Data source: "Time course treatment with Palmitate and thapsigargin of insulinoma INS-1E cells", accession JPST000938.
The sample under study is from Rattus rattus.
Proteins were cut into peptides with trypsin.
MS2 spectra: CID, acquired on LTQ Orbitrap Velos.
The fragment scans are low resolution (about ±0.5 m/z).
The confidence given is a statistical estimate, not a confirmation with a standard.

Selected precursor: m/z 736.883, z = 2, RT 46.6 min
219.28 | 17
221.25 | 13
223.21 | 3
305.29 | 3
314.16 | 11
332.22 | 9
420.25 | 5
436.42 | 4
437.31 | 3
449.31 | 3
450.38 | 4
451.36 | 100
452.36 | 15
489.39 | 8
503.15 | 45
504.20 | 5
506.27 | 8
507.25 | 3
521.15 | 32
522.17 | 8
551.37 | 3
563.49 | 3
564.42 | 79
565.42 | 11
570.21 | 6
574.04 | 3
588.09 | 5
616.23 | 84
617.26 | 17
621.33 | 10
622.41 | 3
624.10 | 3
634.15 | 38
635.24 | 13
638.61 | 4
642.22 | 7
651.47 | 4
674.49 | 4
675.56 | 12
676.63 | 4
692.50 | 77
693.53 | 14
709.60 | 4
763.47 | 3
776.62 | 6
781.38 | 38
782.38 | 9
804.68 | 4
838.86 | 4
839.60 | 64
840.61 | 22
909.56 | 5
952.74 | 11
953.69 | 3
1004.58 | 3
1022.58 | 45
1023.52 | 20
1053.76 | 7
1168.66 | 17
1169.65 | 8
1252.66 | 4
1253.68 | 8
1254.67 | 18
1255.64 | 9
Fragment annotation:
ion	m/z
y1	451.36
b5-H2O	616.23
y2	564.42
y3	692.50
y4	839.60
b8	1022.58
b4-H2O	503.15
b5	634.15
b6	781.38
b4	521.15
y4 isotope	840.61
b8 isotope	1023.52
b5-H2O isotope	617.26
y7	1168.66
y1 isotope	452.36
y3 isotope	693.53
b5 isotope	635.24
y3-NH3	675.56
y5	952.74
y2 isotope	565.42
b6 isotope	782.38
y7 isotope	1169.65
b4 isotope	522.17
y6	1053.76
y3-NH3 isotope	676.63
y3-H2O	674.49
y5 isotope	953.69
b6-H2O	763.47
b8-H2O	1004.58
Top candidate: (ac)-M(ox)DDTLFQLK(itraq8), high
Share of listed intensity explained: 79%
Bonds covered: 7 of 8
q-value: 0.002
Protein: Procollagen (Type III) N-endopeptidase (Predicted), isoform CRA_b (Pcoln3_predicted, A6IZW3)
Precursor neutral mass: 1471.751 Da